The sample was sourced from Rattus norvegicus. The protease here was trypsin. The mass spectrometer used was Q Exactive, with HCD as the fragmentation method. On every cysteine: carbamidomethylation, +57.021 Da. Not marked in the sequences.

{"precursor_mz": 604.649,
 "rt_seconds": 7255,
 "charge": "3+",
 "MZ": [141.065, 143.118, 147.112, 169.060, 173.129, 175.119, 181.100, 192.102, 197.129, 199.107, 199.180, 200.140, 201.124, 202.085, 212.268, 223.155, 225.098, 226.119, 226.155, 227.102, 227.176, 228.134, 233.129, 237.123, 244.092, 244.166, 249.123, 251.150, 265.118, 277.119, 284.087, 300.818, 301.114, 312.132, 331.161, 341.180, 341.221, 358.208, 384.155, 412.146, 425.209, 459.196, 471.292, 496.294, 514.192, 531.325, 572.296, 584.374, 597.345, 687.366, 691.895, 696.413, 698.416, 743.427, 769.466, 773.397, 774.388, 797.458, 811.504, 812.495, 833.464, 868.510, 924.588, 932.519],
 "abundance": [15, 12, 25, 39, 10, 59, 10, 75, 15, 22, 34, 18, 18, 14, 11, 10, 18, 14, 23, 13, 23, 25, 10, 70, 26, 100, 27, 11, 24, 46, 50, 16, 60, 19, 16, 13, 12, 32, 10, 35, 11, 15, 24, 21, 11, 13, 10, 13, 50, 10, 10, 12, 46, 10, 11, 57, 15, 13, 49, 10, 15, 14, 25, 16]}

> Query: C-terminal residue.
Lysine, i.e. K.

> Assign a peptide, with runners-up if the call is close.
EGDQFSSHLINLLNPK
Reliability: firm, 99%
Could also be: -

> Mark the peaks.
{"y_1+": 147.112, "b_2-H2O+": 169.060, "y_2-H2O+": 226.155, "y_2+": 244.166, "b_3-H2O+": 284.087, "internal GDQ": 301.114, "y_3-NH3+": 341.180, "y_3+": 358.208, "b_4-H2O+": 412.146, "internal FSSH": 459.196, "y_4+": 471.292, "y_9++": 531.325, "y_5+": 584.374, "y_12++": 691.895, "y_6+": 698.416, "y_7+": 811.504, "y_8+": 924.588}

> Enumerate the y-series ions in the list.
y1, y2, y3, y4, y5, y6, y7, y8, y9 and y12.

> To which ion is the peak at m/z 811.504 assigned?
The peak at m/z 811.504 belongs to y_7+, i.e. the last 7 residues (INLLNPK), charge 1+.